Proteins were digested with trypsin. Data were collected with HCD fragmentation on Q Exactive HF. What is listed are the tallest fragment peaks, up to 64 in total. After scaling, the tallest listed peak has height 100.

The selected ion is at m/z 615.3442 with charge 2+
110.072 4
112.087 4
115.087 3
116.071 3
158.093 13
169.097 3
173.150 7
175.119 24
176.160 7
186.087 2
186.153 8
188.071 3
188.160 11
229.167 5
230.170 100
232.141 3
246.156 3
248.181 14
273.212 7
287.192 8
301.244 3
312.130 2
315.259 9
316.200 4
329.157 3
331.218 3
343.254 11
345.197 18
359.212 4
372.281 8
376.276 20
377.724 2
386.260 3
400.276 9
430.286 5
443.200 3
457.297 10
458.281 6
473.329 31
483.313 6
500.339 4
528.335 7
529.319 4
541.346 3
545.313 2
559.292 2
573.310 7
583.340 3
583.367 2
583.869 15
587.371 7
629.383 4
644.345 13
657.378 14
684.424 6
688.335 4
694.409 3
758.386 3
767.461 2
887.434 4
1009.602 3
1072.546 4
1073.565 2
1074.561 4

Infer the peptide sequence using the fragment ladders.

Precursor at m/z 615.3442 and 2+, hence neutral mass 1228.674 Da.

y ions read from the C-terminal end; the starting point is water plus a proton (19.018):
y1 175.119: +156.101 = R
y2 232.141: +57.022 = G
y(n) 573.310: +341.169 = a gap of unknown composition
y(n) 887.434: +314.124 = tentatively Q + W, order unknown
From: last y ion; to: whole peptide (MH+); difference: 342.25 = L/I with the terminal +229.16

From the N-terminus, the b series, with one proton (1.007) as its origin:
b1 343.254: +342.247 = L/I with the terminal +229.16
b2 457.297: +114.043 = N
b3 528.335: +71.038 = A
b4 657.378: +129.043 = E

Combined: [TMT6plex]-LNAE<341.169>GR. These steps give only the mass of each gap. Any L could be I.

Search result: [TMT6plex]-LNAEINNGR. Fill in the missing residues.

Gap 341.169 -> INN (341.170)
Whole peptide: calculated 1228.673 Da, measured 1228.674.

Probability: 99%
Peak identities: y1 +R at 175.119; y2 +G at 232.141; y5 +INN at 573.310; y8 +NAE at 887.434; b1 +[TMT6plex]-L at 343.254; b2 +N at 457.297; b3 +A at 528.335; b4 +E at 657.378; y1-NH3 at 158.093; y3-NH3 at 329.157; y4-NH3 at 443.200; a1 at 315.259; a3 at 500.339; a4 at 629.383; immonium R-NH3 at 112.087; intact tag at 230.170